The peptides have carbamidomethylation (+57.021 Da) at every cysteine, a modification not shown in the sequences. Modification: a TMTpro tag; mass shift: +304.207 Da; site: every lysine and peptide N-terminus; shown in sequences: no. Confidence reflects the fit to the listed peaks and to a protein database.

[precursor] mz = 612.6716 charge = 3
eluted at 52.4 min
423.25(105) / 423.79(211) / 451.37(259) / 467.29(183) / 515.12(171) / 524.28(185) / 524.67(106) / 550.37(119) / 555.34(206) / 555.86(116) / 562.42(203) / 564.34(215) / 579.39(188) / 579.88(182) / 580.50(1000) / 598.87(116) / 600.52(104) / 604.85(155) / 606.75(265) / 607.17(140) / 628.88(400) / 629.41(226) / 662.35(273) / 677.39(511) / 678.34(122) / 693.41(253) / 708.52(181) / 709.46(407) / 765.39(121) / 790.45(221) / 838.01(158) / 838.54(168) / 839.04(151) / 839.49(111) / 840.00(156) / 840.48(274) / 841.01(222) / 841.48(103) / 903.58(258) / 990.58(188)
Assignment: EQDLLSHEQ[+0.9840]K
Confidence: good
PTMs: deamidation on Q9
Mass error: +0.4 ppm
Explained intensity: 51%
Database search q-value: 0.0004
Labelled peaks: 423.79 -> y(4)^2; 451.37 -> y(1); 467.29 -> y(5)^2; 562.42 -> b(2) or y(2)-18; 564.34 -> b(7)^2; 580.50 -> y(2) or y(7)^2; 606.75 -> p-18^3; 628.88 -> b(8)^2; 677.39 -> b(3); 678.34 -> b(3) iso1; 709.46 -> y(3); 790.45 -> b(4); 903.58 -> b(5); 990.58 -> b(6)

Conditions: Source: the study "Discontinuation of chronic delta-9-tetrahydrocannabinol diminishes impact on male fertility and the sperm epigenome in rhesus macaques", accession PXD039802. Species of origin: Macaca mulatta. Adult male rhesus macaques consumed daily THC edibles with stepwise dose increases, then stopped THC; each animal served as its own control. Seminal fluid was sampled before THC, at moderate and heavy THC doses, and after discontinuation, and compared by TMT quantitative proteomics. Seminal fluid proteins digested on S-Trap micro with trypsin, labelled with TMTpro 18-plex in two plexes with pooled references; 2D reversed-phase fractionation (20 fractions), 140-min LC, Orbitrap Fusion SPS-MS3. Sample conditions: run type: fraction series; material: seminal fluid; mixed conditions: pre-THC, moderate THC, heavy THC and post-discontinuation samples plus pooled reference. Cleavage enzyme: trypsin. The peptides were measured on Orbitrap Fusion. MS2 resolution: low (0.5 m/z tolerance).